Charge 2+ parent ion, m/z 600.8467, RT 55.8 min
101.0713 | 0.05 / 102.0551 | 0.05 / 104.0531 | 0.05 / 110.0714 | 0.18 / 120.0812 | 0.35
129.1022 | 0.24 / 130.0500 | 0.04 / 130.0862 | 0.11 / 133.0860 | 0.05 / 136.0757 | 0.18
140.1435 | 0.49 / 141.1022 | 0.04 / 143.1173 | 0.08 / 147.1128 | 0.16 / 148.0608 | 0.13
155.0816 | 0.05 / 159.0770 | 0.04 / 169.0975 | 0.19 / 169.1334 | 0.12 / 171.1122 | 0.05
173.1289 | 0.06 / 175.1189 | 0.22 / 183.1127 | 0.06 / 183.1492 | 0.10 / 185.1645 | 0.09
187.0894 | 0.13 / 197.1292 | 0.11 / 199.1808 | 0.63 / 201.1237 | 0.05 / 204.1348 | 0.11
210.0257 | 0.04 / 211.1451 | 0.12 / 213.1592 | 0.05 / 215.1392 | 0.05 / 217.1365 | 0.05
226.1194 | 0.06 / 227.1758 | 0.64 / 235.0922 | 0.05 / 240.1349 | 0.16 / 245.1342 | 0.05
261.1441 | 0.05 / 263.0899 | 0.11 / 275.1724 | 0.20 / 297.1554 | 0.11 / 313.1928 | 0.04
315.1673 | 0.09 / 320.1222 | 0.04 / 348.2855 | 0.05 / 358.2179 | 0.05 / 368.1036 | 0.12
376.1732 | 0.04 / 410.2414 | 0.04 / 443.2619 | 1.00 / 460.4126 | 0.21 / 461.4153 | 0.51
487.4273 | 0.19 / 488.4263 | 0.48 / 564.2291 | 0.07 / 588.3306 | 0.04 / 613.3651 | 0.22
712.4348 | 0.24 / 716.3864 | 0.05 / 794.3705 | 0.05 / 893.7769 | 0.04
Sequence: ILMMVGLPAAGK (prob. 0.99)
Molecular formula: C54H97N13O13S2; Monoisotopic mass: 1199.6770 Da; Error: +1.5 ppm; Intensity explained: 42%; Backbone bonds with an ion: 8 of 11; Species: Mus musculus
Fragment annotation: 104.0531 [imm M], 129.1022 [y1-H2O], 130.0862 [y1-NH3], 147.1128 [y1], 199.1808 [a2], 204.1348 [y2], 227.1758 [b2], 240.1349 [PAA internal], 275.1724 [y3], 297.1554 [PAAG internal], 358.2179 [b3], 376.1732 [LMM internal], 443.2619 [y5], 588.3306 [b5], 613.3651 [y7], 712.4348 [y8]

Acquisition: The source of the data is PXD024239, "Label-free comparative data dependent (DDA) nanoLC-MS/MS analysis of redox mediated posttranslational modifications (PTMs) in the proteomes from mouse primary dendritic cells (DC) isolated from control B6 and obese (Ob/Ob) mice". Sample: Mus musculus. The digestion used trypsin. What were the spectra measured on? Q Exactive HF.